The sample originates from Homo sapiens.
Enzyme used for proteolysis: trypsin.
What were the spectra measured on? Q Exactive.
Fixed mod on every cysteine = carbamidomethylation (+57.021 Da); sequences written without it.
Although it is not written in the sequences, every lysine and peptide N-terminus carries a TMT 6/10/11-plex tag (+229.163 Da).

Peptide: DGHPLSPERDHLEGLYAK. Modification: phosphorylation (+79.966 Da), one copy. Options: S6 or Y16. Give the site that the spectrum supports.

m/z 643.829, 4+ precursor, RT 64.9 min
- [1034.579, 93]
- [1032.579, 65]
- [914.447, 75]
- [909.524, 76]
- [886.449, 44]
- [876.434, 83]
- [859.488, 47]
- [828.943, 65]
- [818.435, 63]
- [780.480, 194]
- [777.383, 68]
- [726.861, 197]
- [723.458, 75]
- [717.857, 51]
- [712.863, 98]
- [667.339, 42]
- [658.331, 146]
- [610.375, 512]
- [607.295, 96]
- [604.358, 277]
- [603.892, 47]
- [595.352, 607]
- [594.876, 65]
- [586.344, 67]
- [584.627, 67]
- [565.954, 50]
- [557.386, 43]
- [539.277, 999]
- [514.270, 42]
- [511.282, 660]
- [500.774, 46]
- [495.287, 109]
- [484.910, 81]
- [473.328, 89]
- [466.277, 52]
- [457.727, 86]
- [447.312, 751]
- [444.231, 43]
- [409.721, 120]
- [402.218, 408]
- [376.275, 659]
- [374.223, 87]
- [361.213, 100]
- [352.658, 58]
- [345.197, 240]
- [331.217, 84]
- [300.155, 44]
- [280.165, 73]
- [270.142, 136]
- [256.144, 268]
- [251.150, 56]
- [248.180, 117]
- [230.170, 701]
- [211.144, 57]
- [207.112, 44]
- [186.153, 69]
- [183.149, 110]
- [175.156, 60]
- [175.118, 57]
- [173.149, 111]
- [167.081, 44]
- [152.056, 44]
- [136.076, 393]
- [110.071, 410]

Modification site S6, peptide DGHPLS[Phospho]PERDHLEGLYAK. y3 at 610.375, y5 at 780.480 and y6 at 909.524 will fit S6 but will not fit Y16.

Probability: 99%
What each peak is: 110.071: Imm-H, 136.076: Imm-Y, 183.149: int(PL-CO), 211.144: int(PL), 230.170: whole tag, 251.150: int(HL), 270.142: b3++, 300.155: int(LEG), 345.197: b1, 374.223: a2, 376.275: y1, 402.218: b2, 409.721: b6-H3PO4++, 447.312: y2, 511.282: a3, 539.277: b3, 610.375: y3, 658.331: b10-H3PO4++, 723.458: y4, 726.861: b11-H3PO4++, 780.480: y5, 818.435: b6-H3PO4, 828.943: y12++, 876.434: b14-H3PO4++, 909.524: y6